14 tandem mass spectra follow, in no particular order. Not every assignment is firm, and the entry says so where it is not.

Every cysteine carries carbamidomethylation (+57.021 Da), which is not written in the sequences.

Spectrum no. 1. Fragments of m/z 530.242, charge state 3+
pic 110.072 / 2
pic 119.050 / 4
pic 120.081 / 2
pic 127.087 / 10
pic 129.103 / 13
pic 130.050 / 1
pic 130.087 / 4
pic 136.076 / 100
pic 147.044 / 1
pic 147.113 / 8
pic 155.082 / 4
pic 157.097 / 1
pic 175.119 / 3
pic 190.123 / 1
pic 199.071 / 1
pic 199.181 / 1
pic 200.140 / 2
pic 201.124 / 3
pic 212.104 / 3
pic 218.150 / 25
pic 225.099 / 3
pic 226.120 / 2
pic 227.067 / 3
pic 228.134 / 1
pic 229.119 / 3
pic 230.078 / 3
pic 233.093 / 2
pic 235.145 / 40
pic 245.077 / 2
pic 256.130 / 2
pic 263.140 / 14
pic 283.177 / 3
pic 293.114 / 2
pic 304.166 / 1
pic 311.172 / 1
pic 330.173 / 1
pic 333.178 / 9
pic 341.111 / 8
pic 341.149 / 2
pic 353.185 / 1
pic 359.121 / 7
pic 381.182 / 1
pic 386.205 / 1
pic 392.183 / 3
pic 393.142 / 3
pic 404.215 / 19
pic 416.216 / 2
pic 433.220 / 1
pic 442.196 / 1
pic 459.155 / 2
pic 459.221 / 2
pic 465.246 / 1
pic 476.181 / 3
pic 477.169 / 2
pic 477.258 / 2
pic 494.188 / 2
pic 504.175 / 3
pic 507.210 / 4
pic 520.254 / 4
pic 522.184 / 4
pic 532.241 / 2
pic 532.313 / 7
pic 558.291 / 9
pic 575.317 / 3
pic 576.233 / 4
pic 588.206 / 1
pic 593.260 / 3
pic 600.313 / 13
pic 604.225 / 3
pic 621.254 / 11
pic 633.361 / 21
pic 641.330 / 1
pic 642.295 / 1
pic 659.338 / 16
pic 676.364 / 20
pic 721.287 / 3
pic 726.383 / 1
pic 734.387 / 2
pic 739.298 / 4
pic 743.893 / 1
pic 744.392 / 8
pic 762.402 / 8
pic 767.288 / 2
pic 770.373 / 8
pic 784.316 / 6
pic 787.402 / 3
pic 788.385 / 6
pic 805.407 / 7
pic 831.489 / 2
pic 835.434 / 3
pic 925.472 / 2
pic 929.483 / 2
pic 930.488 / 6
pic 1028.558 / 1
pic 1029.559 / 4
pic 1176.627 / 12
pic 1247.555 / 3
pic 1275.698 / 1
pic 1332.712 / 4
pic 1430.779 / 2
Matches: unknown
Measured neutral mass: 1587.704 Da

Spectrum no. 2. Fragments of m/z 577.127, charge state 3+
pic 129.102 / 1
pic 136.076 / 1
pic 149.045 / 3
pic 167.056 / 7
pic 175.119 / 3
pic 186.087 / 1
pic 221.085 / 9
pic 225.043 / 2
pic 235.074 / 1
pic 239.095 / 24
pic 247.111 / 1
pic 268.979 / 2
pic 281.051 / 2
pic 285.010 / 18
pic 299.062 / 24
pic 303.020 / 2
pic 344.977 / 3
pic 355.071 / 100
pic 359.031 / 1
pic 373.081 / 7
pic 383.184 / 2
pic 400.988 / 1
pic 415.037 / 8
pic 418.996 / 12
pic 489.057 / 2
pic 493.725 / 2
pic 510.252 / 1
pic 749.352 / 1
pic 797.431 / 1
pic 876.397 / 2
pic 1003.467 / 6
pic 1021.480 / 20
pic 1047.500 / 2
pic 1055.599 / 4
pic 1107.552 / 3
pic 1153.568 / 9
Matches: unassigned
Measured neutral mass: 1728.359 Da

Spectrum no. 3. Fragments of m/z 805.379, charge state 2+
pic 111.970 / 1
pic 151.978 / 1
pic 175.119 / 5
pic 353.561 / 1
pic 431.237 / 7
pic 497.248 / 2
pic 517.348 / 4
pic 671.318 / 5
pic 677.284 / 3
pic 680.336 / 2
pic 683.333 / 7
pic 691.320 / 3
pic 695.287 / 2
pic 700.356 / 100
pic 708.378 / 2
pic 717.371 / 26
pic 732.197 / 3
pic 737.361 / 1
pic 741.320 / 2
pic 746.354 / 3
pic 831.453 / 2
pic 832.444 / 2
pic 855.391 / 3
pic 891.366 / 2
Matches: none found
Measured neutral mass: 1608.743 Da

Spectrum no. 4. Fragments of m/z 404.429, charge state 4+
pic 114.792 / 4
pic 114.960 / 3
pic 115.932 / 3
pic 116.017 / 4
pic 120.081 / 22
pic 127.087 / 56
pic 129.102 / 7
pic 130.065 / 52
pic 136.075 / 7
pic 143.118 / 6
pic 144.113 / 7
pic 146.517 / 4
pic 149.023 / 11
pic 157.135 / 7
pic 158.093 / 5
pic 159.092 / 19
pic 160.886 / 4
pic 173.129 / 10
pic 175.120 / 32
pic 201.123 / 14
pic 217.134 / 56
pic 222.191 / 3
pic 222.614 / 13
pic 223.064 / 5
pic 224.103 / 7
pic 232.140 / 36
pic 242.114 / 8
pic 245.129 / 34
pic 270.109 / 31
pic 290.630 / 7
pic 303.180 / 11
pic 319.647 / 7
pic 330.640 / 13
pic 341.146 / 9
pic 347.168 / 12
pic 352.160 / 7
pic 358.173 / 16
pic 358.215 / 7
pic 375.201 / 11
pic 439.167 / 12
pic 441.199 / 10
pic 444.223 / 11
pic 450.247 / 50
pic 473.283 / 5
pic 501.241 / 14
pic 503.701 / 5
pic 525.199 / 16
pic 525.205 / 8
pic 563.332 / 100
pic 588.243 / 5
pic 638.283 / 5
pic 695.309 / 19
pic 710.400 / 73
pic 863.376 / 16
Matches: no reliable match
Measured neutral mass: 1613.687 Da

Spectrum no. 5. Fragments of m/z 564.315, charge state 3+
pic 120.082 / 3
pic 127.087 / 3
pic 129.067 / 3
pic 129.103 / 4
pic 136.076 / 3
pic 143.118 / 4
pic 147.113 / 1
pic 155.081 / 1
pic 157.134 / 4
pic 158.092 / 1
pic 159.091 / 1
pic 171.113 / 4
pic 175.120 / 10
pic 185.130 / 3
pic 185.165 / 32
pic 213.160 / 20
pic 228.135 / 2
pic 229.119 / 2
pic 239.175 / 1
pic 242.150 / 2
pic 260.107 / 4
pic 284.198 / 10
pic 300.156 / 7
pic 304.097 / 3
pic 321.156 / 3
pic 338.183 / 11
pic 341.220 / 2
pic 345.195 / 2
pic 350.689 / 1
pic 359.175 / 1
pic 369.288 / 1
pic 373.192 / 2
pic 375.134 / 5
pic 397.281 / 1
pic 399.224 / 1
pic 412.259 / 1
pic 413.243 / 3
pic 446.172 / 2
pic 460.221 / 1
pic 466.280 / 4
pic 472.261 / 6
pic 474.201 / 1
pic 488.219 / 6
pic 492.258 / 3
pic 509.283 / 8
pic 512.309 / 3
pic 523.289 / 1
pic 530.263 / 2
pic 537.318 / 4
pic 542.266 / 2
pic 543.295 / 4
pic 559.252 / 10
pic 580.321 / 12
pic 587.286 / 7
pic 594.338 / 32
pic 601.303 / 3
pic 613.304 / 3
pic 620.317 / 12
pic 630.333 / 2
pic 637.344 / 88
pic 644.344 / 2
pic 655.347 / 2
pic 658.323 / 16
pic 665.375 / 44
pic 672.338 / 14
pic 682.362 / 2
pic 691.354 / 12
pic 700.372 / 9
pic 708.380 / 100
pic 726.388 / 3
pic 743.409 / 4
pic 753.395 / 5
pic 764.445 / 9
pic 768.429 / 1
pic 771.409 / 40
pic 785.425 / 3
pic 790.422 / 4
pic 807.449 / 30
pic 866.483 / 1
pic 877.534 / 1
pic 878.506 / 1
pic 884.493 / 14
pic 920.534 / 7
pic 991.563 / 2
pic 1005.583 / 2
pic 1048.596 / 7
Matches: unassigned
Measured neutral mass: 1689.923 Da

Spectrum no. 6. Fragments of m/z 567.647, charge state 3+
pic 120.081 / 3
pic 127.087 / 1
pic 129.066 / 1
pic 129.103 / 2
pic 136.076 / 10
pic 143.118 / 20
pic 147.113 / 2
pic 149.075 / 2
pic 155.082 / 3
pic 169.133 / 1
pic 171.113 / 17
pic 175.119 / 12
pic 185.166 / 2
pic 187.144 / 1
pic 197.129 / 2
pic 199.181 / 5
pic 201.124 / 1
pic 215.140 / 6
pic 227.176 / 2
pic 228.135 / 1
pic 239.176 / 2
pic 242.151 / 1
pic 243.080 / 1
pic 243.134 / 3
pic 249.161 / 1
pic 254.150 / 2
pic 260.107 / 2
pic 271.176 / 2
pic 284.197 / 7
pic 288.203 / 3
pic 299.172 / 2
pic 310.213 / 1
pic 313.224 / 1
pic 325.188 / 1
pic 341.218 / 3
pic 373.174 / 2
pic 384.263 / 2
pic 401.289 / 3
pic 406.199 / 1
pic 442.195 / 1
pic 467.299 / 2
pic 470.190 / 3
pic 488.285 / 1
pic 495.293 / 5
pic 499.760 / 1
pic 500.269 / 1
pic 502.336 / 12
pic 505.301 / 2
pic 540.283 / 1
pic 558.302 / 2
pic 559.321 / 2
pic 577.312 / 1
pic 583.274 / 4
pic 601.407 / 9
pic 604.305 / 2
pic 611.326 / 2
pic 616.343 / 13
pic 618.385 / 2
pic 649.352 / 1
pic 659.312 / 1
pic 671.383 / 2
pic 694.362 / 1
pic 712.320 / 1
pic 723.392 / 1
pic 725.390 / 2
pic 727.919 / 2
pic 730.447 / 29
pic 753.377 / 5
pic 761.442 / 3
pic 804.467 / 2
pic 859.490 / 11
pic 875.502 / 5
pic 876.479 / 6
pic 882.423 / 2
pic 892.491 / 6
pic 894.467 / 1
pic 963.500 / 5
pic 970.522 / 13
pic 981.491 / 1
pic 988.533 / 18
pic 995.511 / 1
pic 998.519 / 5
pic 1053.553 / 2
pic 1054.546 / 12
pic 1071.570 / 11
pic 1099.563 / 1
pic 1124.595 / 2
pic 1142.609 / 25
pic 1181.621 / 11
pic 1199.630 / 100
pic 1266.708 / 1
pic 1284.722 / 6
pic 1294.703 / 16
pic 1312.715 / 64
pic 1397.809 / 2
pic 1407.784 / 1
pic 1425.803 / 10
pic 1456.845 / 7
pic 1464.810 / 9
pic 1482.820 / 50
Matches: none found
Measured neutral mass: 1699.919 Da

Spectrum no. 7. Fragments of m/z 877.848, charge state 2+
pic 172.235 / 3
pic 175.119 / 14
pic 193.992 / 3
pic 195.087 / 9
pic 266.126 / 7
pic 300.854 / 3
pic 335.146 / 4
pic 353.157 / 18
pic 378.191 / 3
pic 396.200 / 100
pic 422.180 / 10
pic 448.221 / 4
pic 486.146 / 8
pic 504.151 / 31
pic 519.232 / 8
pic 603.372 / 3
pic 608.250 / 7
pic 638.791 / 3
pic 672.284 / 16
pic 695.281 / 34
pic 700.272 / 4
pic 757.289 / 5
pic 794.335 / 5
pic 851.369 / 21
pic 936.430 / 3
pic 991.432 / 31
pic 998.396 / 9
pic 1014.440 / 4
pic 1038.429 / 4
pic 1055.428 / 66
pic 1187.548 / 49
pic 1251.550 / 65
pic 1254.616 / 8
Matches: unassigned
Measured neutral mass: 1753.681 Da

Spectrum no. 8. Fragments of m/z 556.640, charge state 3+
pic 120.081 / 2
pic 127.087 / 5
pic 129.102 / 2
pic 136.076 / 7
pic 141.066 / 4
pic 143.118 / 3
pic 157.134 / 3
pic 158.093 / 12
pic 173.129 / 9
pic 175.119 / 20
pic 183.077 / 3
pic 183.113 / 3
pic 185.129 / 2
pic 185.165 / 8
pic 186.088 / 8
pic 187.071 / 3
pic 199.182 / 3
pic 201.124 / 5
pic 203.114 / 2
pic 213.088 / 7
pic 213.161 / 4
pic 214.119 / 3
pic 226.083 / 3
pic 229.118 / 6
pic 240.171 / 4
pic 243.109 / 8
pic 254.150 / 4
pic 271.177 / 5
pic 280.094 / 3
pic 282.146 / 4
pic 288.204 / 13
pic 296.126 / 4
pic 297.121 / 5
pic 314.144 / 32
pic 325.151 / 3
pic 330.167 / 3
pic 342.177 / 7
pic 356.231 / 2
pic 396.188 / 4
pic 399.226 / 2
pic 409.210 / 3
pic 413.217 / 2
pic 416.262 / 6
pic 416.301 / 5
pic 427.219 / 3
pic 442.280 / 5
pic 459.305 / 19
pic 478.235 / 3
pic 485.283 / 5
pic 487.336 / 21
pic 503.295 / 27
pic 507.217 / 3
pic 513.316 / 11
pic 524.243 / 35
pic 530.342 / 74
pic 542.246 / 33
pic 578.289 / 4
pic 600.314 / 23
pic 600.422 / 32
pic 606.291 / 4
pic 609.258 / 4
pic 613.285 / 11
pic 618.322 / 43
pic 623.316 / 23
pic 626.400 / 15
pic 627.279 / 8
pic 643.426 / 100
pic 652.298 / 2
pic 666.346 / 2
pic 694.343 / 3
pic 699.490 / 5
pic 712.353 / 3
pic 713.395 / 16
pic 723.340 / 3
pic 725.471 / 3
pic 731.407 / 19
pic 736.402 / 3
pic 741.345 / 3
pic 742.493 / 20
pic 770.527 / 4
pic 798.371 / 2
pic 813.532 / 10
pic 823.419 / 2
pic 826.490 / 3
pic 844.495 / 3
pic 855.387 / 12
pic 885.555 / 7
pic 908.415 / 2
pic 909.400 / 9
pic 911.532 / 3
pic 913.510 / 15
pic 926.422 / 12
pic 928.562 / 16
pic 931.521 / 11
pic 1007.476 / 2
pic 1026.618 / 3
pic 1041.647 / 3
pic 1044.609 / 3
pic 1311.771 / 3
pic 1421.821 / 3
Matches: none found
Measured neutral mass: 1666.898 Da

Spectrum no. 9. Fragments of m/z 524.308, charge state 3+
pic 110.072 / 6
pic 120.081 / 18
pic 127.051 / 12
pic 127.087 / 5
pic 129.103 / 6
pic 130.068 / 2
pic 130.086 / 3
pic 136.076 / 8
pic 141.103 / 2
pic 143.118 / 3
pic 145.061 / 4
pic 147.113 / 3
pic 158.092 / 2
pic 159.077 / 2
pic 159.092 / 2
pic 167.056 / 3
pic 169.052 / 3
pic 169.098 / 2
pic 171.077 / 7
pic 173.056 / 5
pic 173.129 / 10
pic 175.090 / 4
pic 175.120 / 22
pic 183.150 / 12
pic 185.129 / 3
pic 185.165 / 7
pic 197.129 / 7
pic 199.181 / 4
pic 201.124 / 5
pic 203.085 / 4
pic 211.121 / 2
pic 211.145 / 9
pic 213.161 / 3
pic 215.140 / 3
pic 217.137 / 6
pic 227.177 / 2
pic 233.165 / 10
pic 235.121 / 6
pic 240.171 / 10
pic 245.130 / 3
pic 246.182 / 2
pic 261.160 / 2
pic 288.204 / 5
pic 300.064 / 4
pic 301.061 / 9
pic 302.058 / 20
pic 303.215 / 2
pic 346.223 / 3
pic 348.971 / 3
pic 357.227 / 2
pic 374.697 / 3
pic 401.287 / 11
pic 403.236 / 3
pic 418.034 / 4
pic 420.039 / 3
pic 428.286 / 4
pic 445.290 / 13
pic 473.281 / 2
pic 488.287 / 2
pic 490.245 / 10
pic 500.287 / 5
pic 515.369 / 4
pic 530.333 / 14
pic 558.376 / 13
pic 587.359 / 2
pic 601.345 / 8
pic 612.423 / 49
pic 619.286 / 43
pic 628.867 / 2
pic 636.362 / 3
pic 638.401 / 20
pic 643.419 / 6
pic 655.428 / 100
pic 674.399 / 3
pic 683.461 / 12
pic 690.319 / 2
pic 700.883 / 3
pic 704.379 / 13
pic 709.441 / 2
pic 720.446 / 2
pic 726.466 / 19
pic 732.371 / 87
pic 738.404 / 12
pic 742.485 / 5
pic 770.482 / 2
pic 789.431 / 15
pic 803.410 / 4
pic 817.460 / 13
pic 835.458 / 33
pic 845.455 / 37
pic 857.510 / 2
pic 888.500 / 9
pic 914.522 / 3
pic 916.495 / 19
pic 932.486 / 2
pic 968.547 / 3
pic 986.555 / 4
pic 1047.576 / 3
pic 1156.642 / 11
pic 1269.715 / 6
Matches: unassigned
Measured neutral mass: 1569.902 Da

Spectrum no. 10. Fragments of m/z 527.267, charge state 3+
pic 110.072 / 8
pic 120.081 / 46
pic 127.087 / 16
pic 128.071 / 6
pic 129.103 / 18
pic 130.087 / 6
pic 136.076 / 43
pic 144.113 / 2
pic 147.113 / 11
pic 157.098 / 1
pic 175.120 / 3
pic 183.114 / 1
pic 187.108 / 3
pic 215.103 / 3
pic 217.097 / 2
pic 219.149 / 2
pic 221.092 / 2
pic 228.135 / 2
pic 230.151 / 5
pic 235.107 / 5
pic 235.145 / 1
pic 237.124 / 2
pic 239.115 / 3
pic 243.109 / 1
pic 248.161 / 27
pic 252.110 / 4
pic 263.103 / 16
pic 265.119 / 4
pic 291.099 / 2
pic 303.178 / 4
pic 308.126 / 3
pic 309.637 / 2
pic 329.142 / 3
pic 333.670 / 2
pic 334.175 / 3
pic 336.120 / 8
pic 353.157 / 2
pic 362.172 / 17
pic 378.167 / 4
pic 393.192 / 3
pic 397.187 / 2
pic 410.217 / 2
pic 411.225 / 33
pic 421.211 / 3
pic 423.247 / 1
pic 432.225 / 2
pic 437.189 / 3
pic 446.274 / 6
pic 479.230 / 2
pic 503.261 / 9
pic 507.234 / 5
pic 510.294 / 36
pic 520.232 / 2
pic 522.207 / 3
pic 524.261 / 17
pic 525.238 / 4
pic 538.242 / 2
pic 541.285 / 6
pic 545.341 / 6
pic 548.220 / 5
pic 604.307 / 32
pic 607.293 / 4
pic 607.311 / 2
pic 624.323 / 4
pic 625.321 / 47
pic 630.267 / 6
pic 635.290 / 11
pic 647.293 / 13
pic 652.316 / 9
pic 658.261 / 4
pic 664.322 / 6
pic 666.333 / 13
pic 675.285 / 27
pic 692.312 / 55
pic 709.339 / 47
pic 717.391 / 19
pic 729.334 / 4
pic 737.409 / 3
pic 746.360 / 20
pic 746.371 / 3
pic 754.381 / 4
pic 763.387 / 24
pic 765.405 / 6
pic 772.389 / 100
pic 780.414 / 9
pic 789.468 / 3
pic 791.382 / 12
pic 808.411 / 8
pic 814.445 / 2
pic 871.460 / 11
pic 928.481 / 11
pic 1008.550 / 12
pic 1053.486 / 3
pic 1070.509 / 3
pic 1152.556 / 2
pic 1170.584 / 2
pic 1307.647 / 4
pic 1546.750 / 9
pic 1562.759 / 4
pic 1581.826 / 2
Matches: no reliable match
Measured neutral mass: 1578.779 Da

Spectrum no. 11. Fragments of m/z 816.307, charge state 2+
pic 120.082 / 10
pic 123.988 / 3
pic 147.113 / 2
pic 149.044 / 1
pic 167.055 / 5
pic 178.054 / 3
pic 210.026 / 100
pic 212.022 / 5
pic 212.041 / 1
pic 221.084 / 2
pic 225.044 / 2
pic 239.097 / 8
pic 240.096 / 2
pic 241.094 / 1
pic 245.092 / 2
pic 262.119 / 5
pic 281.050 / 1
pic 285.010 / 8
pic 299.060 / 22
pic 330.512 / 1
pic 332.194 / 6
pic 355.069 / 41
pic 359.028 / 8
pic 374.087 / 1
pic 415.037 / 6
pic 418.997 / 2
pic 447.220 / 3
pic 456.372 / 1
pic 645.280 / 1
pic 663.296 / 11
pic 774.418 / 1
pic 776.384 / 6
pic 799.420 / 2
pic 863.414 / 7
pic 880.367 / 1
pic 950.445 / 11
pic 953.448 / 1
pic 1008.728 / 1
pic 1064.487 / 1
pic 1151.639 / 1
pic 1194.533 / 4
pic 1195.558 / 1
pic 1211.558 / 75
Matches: unknown
Measured neutral mass: 1630.599 Da

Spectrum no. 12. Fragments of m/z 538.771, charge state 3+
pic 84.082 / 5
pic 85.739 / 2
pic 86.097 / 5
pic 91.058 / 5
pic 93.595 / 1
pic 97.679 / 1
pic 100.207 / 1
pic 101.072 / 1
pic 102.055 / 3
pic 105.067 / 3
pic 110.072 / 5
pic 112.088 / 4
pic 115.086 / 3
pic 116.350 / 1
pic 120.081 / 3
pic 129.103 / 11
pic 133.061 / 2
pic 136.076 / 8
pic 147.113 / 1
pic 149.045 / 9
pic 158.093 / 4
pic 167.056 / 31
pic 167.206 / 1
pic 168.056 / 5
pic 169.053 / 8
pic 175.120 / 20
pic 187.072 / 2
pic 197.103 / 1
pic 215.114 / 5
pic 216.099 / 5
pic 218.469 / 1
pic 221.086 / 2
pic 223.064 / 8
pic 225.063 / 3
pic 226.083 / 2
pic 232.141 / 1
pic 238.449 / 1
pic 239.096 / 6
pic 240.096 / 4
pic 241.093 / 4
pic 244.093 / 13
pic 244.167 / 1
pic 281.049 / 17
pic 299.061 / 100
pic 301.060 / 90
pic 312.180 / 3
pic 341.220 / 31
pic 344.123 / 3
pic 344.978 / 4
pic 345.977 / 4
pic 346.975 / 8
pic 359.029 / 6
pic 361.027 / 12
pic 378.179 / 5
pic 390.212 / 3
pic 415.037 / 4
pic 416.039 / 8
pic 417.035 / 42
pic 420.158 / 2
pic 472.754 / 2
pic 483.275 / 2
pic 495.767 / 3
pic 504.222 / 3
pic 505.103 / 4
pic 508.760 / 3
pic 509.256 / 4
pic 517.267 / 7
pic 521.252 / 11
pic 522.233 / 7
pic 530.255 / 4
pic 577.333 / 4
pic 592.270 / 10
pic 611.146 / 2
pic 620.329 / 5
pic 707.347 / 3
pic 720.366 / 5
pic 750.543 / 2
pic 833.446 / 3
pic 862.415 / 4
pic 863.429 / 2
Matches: unassigned
Measured neutral mass: 1613.291 Da

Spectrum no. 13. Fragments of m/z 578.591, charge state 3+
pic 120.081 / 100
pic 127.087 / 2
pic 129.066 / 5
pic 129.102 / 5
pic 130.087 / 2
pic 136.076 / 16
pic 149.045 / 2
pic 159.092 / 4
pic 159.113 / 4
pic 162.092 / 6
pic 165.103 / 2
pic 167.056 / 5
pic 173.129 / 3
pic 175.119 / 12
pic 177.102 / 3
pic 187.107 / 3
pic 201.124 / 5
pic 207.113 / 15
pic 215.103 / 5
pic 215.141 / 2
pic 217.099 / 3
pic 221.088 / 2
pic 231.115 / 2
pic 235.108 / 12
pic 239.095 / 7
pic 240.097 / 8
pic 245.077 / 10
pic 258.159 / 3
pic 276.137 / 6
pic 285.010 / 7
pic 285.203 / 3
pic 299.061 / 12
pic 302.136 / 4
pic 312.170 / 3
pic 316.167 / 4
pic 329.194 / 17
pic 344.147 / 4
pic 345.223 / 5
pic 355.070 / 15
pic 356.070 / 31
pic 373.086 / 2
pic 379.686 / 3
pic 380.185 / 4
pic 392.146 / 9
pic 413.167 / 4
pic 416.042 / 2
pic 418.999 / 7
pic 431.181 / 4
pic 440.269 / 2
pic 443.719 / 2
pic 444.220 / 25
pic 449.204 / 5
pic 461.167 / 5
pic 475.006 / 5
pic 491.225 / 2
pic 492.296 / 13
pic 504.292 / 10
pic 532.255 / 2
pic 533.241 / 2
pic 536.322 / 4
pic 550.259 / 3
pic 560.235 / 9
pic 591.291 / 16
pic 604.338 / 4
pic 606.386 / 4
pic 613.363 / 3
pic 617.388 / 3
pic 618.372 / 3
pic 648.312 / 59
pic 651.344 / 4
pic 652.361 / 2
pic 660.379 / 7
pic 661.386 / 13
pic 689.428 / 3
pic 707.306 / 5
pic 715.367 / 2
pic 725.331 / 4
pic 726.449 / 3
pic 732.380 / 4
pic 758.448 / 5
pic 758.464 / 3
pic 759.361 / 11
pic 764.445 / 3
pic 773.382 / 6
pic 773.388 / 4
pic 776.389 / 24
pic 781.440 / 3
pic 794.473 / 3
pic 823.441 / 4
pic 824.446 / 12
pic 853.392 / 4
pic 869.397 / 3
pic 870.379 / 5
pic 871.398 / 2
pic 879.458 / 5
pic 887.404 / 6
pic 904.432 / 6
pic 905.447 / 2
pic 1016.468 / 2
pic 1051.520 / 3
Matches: none found
Measured neutral mass: 1732.751 Da

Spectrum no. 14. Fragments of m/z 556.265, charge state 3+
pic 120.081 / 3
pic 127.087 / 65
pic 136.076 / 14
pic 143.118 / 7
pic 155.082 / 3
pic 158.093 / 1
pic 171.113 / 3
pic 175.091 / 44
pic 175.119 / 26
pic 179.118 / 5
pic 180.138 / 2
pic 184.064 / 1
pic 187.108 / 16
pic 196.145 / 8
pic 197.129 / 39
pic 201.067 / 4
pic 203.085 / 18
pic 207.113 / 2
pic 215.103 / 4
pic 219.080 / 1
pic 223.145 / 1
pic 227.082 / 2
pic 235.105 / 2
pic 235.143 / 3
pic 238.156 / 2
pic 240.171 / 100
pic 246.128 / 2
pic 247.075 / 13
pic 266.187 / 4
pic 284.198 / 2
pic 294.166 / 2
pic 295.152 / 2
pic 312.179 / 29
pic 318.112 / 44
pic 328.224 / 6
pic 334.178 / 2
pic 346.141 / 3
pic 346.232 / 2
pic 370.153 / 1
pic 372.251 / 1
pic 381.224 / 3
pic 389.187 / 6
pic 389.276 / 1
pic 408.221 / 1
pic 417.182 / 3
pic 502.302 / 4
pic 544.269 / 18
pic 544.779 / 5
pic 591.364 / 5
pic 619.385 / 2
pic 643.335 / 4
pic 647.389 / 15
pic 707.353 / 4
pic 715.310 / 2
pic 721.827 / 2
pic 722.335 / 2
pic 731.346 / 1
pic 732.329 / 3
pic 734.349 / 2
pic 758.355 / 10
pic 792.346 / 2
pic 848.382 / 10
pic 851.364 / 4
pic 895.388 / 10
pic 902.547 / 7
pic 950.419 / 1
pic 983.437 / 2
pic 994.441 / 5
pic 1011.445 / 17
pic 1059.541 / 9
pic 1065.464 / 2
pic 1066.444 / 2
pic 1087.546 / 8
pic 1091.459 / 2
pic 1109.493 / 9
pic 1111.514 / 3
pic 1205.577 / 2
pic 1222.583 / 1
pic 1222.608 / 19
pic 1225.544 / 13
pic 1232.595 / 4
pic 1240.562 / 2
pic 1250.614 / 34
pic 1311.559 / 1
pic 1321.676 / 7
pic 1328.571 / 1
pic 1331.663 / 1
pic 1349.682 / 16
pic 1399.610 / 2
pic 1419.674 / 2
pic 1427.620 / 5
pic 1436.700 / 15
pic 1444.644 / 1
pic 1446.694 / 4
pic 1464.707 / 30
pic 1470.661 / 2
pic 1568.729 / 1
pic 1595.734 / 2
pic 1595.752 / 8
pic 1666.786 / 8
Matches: not identified
Measured neutral mass: 1665.773 Da

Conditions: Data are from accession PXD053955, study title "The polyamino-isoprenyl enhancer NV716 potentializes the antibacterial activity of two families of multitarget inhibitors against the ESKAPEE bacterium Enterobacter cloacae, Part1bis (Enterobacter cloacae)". The specimen is from Enterobacter cloacae. Digested with trypsin. The mass spectrometer used for acquisition was Q Exactive Plus. Fragment peaks have been charge-reduced to 1+ wherever their charge could be determined.